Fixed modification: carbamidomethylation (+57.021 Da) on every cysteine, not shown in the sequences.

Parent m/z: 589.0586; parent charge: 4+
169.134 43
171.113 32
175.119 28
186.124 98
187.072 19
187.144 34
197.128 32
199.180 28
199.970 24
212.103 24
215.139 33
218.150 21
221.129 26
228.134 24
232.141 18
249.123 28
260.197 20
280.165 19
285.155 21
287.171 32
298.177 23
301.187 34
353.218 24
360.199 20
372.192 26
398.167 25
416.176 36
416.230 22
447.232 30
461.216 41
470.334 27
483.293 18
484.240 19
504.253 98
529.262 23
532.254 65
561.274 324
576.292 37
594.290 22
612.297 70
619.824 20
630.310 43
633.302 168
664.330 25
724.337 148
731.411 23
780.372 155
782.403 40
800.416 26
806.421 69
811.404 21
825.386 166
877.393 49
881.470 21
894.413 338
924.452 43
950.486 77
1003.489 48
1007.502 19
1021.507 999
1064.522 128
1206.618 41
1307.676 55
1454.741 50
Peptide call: LTGEQTIGVFTGKPVTYGGSQGR
Probability correct: 99%
Elemental formula: C103H165N29O34
Theoretical neutral mass: 2352.2074 Da
Precursor error: -0.9 ppm
Matched intensity: 61%
Bonds covered: 17 of 22
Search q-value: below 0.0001
Observed mass: 2352.205 Da
Residues whose order the peaks leave open: L1-T2, G3-Q5, I7-G8, G12-K13
Explained peaks: y1 (175.119), internal-GK (186.124), internal-GE (187.072), a2 (187.144), b2-H2O (197.128), b2 (215.139), internal-FT-CO (221.129), y2 (232.141), internal-FT (249.123), internal-PVT-H2O (280.165), internal-TGK (287.171), internal-PVT (298.177), y3 (360.199), internal-TGEQ (416.176), y4 (447.232), y5 (504.253), b5 (529.262), y6 (561.274), b6-H2O (612.297), b6 (630.310), y7 (724.337), b8-H2O (782.403), b8 (800.416), y8 (825.386), b9-H2O (881.470), y9 (924.452), y10-H2O (1003.489), y10 (1021.507), y12 (1206.618), y13 (1307.676), y14 (1454.741)
Another precursor seems to contribute: LGINFTACGPK, charge 2, m/z 589.31; its peaks: b2 (171.113), y3 (301.187), y4 (461.216), y5 (532.254), y6 (633.302), y7 (780.372), y8 (894.413), y9 (1007.502), y10 (1064.522)

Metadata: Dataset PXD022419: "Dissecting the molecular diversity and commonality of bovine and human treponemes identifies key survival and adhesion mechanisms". Enzyme: trypsin. Analysis was carried out on Q Exactive.